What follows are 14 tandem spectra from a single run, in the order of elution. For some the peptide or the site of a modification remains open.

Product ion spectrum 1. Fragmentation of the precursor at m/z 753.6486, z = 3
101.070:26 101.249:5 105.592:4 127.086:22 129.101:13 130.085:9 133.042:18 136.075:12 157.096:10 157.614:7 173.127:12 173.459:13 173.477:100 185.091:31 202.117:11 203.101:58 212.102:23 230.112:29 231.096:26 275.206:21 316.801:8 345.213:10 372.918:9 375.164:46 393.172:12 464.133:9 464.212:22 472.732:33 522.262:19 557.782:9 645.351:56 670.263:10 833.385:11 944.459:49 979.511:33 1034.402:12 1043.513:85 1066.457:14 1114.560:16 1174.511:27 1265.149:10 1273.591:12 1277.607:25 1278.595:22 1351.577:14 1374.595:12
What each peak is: 275.206 [y2 +KK], 645.351 [y6], 944.459 [y9 +PSD], 472.732 [y9++], 1174.511 [y11 +DD], 1273.591 [y12 +V], 231.096 [b2 +TE], 129.101 [y1-H2O], 130.085 [y1-NH3], 203.101 [a2], 133.042 [imm. C(cam)]
Best candidate: TEC[+57.0215]SC[+57.0215]M[+15.9949]VTVDDPSDPSADKK at M+1 (prob. 90%)

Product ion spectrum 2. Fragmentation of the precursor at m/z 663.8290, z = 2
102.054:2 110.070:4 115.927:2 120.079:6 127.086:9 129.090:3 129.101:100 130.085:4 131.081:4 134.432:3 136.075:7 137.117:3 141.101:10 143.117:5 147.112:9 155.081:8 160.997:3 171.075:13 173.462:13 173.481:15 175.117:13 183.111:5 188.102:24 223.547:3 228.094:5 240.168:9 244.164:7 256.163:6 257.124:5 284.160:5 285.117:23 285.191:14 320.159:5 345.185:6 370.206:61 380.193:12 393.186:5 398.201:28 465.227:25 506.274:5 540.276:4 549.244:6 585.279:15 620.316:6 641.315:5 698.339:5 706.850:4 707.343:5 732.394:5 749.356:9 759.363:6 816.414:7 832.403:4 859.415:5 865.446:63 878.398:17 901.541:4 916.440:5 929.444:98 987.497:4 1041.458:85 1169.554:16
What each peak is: 175.117 [y1 +R], 345.185 [y3 +P[+15.9949]G], 549.244 [y5 +GM[+15.9949]], 380.193 [y7++ +PI], 929.444 [y9 +P[+15.9949]G], 465.227 [y9++], 228.094 [b3 +GGP[+15.9949]], 285.117 [b4 +G], 398.201 [b5 +L], 865.446 [y9-CH4SO], 257.124 [a4], 370.206 [a5], 284.160 [internal P[+15.9949]GL]
Best candidate: GGP[+15.9949]GLP[+15.9949]GPIGM[+15.9949]P[+15.9949]GR (prob. 65%) or something unlisted (prob. 35%)

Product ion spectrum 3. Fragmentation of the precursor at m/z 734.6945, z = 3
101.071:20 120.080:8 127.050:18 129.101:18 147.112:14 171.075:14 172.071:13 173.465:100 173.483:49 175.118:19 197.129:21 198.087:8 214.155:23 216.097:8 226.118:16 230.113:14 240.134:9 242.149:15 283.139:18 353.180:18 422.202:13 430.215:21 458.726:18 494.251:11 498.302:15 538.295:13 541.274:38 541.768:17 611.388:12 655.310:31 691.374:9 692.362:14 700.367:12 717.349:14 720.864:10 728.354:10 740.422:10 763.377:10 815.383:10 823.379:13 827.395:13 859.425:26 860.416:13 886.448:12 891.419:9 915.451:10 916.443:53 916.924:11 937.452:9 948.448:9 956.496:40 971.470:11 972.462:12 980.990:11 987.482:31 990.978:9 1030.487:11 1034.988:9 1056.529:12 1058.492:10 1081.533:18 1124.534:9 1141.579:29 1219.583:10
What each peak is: 147.112 [y1 +K], 498.302 [y4 +THL], 611.388 [y5 +I], 740.422 [y6 +E], 956.496 [y8 +SE], 1141.579 [y10 +GQ], 823.379 [y15++], 916.443 [y17++ +SV], 242.149 [b2 +QL], 129.101 [y1-H2O], 1124.534 [y10-NH3], 971.470 [y18-H2O++], 353.180 [b3-NH3], 538.295 [b5-H2O], 827.395 [b8-H2O], 101.071 [a1], 214.155 [a2], 728.354 [precursor-H2O+++]
Best candidate: QLQSVSSDSQGQSEEITHLK at M+1 (prob. 90%)

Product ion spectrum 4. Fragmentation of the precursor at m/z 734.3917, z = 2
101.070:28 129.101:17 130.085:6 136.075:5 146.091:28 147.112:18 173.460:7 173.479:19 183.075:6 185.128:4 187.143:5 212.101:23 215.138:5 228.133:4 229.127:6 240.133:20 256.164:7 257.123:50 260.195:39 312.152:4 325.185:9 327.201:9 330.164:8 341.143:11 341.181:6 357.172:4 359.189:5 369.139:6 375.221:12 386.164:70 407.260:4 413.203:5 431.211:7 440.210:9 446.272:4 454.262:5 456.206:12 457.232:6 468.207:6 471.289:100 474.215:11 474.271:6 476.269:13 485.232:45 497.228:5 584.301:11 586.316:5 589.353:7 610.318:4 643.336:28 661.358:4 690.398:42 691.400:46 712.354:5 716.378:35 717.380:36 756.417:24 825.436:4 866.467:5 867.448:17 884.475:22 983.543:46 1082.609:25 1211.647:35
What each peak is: 147.112 [y1 +K], 260.195 [y2 +I], 471.289 [y4 +PN], 586.316 [y5 +D], 643.336 [y6 +G], 756.417 [y7 +L], 884.475 [y8 +Q], 983.543 [y9 +V], 1082.609 [y10 +V], 1211.647 [y11 +E], 257.123 [b2 +[+57.0215]-AQ], 386.164 [b3 +E], 485.232 [b4 +V], 584.301 [b5 +V], 712.354 [b6 +Q], 825.436 [b7 +L], 129.101 [y1-H2O], 130.085 [y1-NH3], 454.262 [y4-NH3], 866.467 [y8-H2O], 867.448 [y8-NH3], 661.358 [y12-H2O++], 369.139 [b3-NH3], 468.207 [b4-NH3], 101.070 [a1], 229.127 [a2], 212.101 [internal PN], 228.133 [internal VQ], 325.185 [internal PNI], 327.201 [internal VVQ], 357.172 [internal QEV], 440.210 [internal DPNI]
Best candidate: [+57.0215]-AQEVVQLGDPNIK (prob. 75%) or something unlisted (prob. 25%)

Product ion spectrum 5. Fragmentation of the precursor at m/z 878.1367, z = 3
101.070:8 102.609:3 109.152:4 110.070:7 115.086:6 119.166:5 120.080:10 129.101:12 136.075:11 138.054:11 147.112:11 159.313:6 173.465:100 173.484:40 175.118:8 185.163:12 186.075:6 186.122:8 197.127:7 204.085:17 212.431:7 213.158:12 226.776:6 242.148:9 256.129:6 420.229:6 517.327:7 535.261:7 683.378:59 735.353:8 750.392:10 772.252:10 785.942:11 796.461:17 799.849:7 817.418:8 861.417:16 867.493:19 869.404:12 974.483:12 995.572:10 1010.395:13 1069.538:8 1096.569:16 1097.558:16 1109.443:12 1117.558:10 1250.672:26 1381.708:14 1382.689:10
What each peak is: 175.118 [y1 +R], 683.378 [y6], 796.461 [y7 +L], 867.493 [y8 +A], 995.572 [y9 +Q], 1250.672 [y12 +PSA], 213.158 [b2 +VL], 1096.569 [b9], 1381.708 [b12 +PST], 185.163 [a2], 256.129 [internal PSA], 101.070 [imm. Q], 120.080 [imm. F]
Best candidate: VLFRPPEQEPSTPSAQALPSNPLR at M+1 (prob. 90%)

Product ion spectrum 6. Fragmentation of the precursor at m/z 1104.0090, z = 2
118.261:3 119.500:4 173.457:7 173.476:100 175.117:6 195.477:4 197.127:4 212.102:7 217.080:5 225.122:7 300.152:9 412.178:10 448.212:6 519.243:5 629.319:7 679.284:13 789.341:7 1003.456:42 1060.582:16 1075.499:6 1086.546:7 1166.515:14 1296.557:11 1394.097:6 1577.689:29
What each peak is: 175.117 [y1 +R], 448.212 [y4 +GTD], 519.243 [y5 +A], 679.284 [y6 +C[+57.0215]], 1003.456 [y9 +PNI], 1166.515 [y10 +Y], 1577.689 [y14], 789.341 [y14++], 300.152 [b3 +ELG], 225.122 [b2-H2O], 212.102 [internal PN], 217.080 [internal SE], 412.178 [internal EPNA]
Best candidate: ELGLSEPNAEYPNIC[+57.0215]AGTDR at M+1 (prob. 90%)

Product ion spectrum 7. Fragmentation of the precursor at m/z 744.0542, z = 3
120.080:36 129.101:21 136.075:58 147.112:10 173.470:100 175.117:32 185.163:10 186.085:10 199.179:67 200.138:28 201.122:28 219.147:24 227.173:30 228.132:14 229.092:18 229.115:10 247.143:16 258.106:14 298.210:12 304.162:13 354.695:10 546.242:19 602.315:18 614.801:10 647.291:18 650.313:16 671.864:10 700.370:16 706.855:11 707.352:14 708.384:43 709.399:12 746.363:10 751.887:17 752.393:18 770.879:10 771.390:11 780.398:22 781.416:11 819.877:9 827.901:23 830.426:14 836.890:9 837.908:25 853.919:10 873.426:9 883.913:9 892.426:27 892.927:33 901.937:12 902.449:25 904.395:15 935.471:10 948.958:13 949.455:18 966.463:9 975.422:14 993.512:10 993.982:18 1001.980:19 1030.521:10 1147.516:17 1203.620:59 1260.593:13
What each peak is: 175.117 [y1 +R], 304.162 [y2 +E], 1203.620 [y10], 602.315 [y10++], 751.887 [y13++ +PTT], 780.398 [y14++ +G], 837.908 [y15++ +N[+0.9840]], 873.426 [y16++ +A], 901.937 [y17++ +G], 966.463 [y18++ +E], 1001.980 [y19++ +A], 227.173 [b2 +II], 298.210 [b3 +A], 771.390 [y14-H2O++], 892.927 [y17-H2O++], 199.179 [a2], 258.106 [internal AEG], 120.080 [imm. F], 752.393 [y13++ M+1]
Best candidate: IIAEGAN[+0.9840]GPTTPDADKIFLER at M+1 (prob. 75%) or something unlisted (prob. 25%)

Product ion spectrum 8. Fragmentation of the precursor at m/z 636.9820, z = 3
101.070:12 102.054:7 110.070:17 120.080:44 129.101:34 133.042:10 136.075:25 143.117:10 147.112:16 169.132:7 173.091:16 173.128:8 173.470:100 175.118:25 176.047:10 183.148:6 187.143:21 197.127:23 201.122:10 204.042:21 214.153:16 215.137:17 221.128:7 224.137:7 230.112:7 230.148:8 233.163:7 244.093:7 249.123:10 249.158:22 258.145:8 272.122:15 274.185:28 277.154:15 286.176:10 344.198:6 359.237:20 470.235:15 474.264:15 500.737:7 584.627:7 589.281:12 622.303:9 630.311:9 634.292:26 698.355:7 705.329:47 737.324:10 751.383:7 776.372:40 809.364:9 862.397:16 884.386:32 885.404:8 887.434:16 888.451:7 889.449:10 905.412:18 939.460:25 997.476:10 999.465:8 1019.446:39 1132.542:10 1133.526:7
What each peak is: 175.118 [y1 +R], 359.237 [y3 +LA], 474.264 [y4 +D], 634.292 [y5 +C[+57.0215]], 705.329 [y6 +A], 776.372 [y7 +A], 905.412 [y8 +E], 1019.446 [y9 +N], 215.137 [b2 +LT], 1132.542 [b10], 197.127 [b2-H2O], 344.198 [b3-H2O], 630.311 [b6-H2O], 187.143 [a2], 272.122 [internal EAA], 101.070 [imm. Q], 102.054 [imm. E], 120.080 [imm. F], 133.042 [imm. C(cam)]
Best candidate: LTFTGQQINEAAC[+57.0215]DLAR at M+1 (prob. 99%)

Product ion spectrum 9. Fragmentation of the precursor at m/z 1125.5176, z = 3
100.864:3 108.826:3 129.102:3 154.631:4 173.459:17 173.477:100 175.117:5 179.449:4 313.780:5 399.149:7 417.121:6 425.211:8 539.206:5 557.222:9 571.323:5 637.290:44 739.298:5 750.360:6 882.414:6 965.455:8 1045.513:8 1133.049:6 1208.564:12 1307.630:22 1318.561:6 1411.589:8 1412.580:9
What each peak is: 175.117 [y1 +R], 425.211 [y3 +YS], 637.290 [y5 +PD], 750.360 [y6 +I], 965.455 [y9 +SGA], 1411.589 [y13], 1045.513 [b9], 1208.564 [b10 +Y], 1307.630 [b11 +V], 399.149 [internal PADD], 1412.580 [y13 M+1]
Best candidate: VTNMVVTHYYVPADDSAVTDDDSGAIPDYSR at M+1 (prob. 90%)

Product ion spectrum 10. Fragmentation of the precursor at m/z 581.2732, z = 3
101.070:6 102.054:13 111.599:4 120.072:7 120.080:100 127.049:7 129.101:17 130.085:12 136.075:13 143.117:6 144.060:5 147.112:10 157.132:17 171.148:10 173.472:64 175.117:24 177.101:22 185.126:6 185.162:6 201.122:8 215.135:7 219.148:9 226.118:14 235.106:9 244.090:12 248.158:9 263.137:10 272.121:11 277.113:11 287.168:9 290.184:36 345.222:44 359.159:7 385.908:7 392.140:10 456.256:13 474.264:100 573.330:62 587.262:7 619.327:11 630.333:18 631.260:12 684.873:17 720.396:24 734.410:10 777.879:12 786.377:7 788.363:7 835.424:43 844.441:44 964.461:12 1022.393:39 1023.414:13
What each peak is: 175.117 [y1 +R], 345.222 [y3 +GL], 474.264 [y4 +E], 573.330 [y5 +V], 287.168 [y5++], 720.396 [y6 +F], 835.424 [y7 +D], 964.461 [y8 +E], 359.159 [b3 +N[+0.9840]KD], 631.260 [b6 +QGS], 1022.393 [b9 +FED], 456.256 [y4-H2O], 226.118 [b2-H2O], 235.106 [b4-H2O++], 244.090 [internal DQ], 392.140 [internal FED], 101.070 [imm. Q], 102.054 [imm. E], 120.080 [imm. F]
Best candidate: N[+0.9840]KDQGSFEDFVEGLR (prob. 70%) or NKDQ[+0.9840]GSFEDFVEGLR (prob. 20%)

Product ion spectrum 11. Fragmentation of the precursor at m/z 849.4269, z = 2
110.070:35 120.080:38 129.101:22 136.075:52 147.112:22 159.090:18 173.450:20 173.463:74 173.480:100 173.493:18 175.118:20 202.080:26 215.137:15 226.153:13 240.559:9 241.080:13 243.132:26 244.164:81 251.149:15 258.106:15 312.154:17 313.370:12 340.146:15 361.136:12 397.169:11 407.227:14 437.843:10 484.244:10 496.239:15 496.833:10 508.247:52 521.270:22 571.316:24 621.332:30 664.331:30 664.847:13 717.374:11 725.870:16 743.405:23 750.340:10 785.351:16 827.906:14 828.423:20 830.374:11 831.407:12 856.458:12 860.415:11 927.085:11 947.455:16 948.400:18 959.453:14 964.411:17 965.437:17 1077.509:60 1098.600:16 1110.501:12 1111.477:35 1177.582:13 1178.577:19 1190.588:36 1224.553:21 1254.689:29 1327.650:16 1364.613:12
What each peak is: 147.112 [y1 +K], 244.164 [y2 +P], 407.227 [y3 +Y], 521.270 [y4 +N], 750.340 [y6 +ND], 964.411 [y8 +DV], 1077.509 [y9 +L], 1190.588 [y10 +L], 1327.650 [y11 +H], 664.331 [y11++], 258.106 [b2 +[+43.0058]-VD], 508.247 [b4 +IH], 621.332 [b5 +L], 1177.582 [b10], 129.101 [y1-H2O], 226.153 [y2-H2O], 831.407 [y7-H2O], 110.070 [imm. H], 136.075 [imm. Y]
Best candidate: [+43.0058]-VDIHLLDVNDNYPK (prob. 85%) or something unlisted (prob. 15%)

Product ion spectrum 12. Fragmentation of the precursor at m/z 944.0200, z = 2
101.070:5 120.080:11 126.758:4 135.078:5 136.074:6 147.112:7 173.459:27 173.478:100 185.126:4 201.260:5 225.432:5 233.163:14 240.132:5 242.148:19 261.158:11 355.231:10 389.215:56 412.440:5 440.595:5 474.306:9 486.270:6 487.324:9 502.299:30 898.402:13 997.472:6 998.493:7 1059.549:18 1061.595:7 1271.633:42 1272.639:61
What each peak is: 147.112 [y1 +K], 487.324 [y4 +LVQ], 1059.549 [y10], 1271.633 [y12 +PD], 261.158 [b2 +FI], 389.215 [b3 +Q], 502.299 [b4 +L], 233.163 [a2], 474.306 [a4], 355.231 [internal IQL], 101.070 [imm. Q], 120.080 [imm. F], 1272.639 [y12 M+1]
Best candidate: FIQLLPDPSSDSVLVQK at M+1 (prob. 90%)

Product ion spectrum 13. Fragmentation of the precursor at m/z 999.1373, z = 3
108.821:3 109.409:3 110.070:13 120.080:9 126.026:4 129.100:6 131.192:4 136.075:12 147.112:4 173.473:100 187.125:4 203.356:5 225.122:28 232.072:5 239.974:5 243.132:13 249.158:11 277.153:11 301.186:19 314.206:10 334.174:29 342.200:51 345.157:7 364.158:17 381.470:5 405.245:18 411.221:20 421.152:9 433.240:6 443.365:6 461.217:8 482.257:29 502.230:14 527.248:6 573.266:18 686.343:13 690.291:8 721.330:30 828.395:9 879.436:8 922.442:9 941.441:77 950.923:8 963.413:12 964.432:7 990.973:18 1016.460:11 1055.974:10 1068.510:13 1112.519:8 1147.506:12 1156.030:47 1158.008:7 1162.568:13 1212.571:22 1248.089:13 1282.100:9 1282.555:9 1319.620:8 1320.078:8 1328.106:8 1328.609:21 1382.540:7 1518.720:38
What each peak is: 147.112 [y1 +K], 301.186 [y3 +PG], 461.217 [y4 +C[+57.0215]], 721.330 [y6 +PY], 1068.510 [y9 +FSL], 277.153 [b2 +YL], 334.174 [b3 +G], 433.240 [b4 +V], 1282.555 [b11], 129.100 [y1-H2O], 249.158 [a2], 405.245 [a4], 120.080 [imm. F], 136.075 [imm. Y]
Best candidate: YLGVPGDKEYC[+57.0215]ITSDDLFSLPYC[+57.0215]PGK at M+1 (prob. 90%)

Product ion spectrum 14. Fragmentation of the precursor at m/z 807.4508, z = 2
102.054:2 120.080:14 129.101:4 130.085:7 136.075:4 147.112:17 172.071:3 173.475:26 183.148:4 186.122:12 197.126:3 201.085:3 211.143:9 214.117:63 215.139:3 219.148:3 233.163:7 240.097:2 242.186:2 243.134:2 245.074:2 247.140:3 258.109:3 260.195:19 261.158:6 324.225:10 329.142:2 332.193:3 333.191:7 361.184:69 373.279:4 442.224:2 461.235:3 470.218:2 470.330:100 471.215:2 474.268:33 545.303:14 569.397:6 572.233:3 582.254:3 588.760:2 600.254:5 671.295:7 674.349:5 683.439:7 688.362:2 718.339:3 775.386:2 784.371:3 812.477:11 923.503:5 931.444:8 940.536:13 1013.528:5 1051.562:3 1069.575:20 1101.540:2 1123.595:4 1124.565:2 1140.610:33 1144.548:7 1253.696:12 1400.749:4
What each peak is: 147.112 [y1 +K], 260.195 [y2 +L], 373.279 [y3 +I], 470.330 [y4 +P], 569.397 [y5 +V], 683.439 [y6 +N], 812.477 [y7 +E], 940.536 [y8 +Q], 1069.575 [y9 +E], 1140.610 [y10 +A], 1253.696 [y11 +L], 214.117 [b2 +[+43.0058]-AV], 361.184 [b3 +F], 474.268 [b4 +L], 545.303 [b5 +A], 674.349 [b6 +E], 931.444 [b8 +QE], 1144.548 [b10 +NV], 129.101 [y1-H2O], 130.085 [y1-NH3], 242.186 [y2-H2O], 923.503 [y8-NH3], 1051.562 [y9-H2O], 1123.595 [y10-NH3], 186.122 [a2], 333.191 [a3], 183.148 [internal PI-CO], 197.126 [internal VP], 201.085 [internal AE], 211.143 [internal PI], 219.148 [internal VF-CO], 233.163 [internal FL-CO], 240.097 [internal EQ-H2O], 247.140 [internal VF], 258.109 [internal EQ], 261.158 [internal FL], 324.225 [internal PIL], 329.142 [internal AEQ], 332.193 [internal FLA], 442.224 [internal LAEQ], 461.235 [internal FLAE], 471.215 [internal QENV], 102.054 [imm. E], 120.080 [imm. F]
Best candidate: [+43.0058]-AVFLAEQENVPILK (prob. 90%)

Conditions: The sample under study is from Labeo rohita. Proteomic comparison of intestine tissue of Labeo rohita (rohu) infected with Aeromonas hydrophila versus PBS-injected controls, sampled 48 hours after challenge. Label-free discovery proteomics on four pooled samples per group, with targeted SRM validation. Sample details: material: intestine tissue; treatment: vehicle (PBS injection); time: 48 hours post infection. Digested with trypsin. Mass spectrometer Orbitrap Fusion, fragmentation HCD.